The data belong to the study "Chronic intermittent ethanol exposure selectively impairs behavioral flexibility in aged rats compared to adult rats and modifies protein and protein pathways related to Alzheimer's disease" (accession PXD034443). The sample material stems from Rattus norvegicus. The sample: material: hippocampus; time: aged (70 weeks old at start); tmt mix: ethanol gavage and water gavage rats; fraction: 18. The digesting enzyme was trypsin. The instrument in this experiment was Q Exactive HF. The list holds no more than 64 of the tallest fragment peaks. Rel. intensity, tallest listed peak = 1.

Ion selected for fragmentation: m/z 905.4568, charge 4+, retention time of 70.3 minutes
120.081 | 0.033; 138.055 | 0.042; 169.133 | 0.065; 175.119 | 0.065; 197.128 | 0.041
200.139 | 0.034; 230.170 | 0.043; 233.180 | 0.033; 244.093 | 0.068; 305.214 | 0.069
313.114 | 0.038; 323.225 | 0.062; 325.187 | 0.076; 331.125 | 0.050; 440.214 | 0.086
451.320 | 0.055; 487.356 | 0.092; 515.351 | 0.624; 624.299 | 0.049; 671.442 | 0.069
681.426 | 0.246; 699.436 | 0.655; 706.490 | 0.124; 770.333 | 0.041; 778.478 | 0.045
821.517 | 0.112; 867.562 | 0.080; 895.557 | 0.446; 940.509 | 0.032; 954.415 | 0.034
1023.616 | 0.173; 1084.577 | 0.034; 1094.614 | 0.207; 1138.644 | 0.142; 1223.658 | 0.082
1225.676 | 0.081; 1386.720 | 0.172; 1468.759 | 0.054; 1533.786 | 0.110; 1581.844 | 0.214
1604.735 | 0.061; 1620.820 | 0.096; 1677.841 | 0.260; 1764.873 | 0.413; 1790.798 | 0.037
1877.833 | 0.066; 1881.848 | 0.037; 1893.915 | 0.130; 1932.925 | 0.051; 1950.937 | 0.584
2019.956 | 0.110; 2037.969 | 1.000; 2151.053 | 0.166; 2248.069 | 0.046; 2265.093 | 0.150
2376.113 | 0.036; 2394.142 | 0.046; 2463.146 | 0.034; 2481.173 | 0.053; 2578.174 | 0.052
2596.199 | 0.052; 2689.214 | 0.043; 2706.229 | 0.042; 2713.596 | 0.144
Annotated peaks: 2037.97 = y16, 699.44 = b4, 515.35 = b2, 1950.94 = y15, 895.56 = b6, 1764.87 = y13, 1677.84 = y12, 681.43 = b4-H2O, 1581.84 = b12, 1094.61 = y7, 1023.62 = b7, 1386.72 = y9, 2151.05 = y17, 2265.09 = y18, 1138.64 = b8, 1893.92 = y14, 706.49 = y3, 821.52 = y4, 2019.96 = y16-H2O, 1533.79 = y10, 1620.82 = y11, 487.36 = a2, 440.21 = internal-PVQD, 1223.66 = y8, 1225.68 = b9, 867.56 = a6, 325.19 = internal-PVQ, 305.21 = intact tag, 671.44 = a4, 244.09 = internal-QD, 169.13 = internal-PV-CO, 175.12 = y1, 1468.76 = b11, 2481.17 = y20, 2596.20 = y21, 2578.17 = y21-H2O, 1932.93 = y15-H2O, 331.13 = internal-QDS, 624.30 = internal-PSPVQD, 2248.07 = y18-NH3, 2394.14 = y19, 778.48 = b5-H2O, 2706.23 = y22-H2O, 197.13 = internal-PV, 313.11 = internal-QDS-H2O, 2376.11 = y19-H2O, 2463.15 = y20-H2O, 120.08 = imm(F)
Proposed peptide: [TMTpro]-PLPSPVQDSENLSGESGSFYEGTDDK[TMTpro]VR
How sure: near certain
Competing matches: none
Modifications: a TMTpro tag on the N-terminus and a TMTpro tag on K26 | Theoretical neutral mass: 3617.7982 Da | Mass error: -0.0 ppm | Matched intensity: 91% | Bond coverage: 21 of 27 | From protein: Microtubule-associated protein 2 (Map2, P15146) | Organism: Rattus norvegicus | Neutral mass: 3617.798 Da | Order taken from the database: P1-L2, P3-S4, P5-V6, G22-D24, K26-V27